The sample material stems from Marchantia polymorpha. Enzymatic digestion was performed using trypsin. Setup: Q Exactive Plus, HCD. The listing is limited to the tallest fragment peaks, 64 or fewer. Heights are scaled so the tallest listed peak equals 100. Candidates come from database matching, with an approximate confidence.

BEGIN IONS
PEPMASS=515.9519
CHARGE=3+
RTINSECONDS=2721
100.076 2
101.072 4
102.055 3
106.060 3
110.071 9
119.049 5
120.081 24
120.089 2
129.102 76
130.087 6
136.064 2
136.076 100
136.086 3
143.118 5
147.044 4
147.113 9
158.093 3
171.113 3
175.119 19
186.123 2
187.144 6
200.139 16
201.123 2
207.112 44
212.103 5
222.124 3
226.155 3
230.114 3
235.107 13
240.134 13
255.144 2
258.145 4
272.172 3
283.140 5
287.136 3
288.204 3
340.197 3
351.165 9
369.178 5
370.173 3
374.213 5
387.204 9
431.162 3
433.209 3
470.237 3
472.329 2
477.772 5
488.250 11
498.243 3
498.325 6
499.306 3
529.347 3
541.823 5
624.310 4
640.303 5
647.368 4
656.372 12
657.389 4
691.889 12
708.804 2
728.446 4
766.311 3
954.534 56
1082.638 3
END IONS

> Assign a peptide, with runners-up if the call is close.
YAGTAKPEAQQLLR (prob. 0.99)

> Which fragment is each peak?
101.072 (imm Q) | 102.055 (imm E) | 136.076 (imm Y) | 158.093 (y1-NH3) | 175.119 (y1) | 200.139 (internal AK) | 207.112 (a2) | 212.103 (internal AGT-H2O) | 226.155 (internal KP) | 230.114 (internal AGT) | 235.107 (b2) | 288.204 (y2) | 477.772 (y8++) | 529.347 (y4) | 541.823 (y9++) | 647.368 (y12-H2O++) | 656.372 (y12++) | 691.889 (y13++) | 728.446 (y6) | 954.534 (y8) | 1082.638 (y9)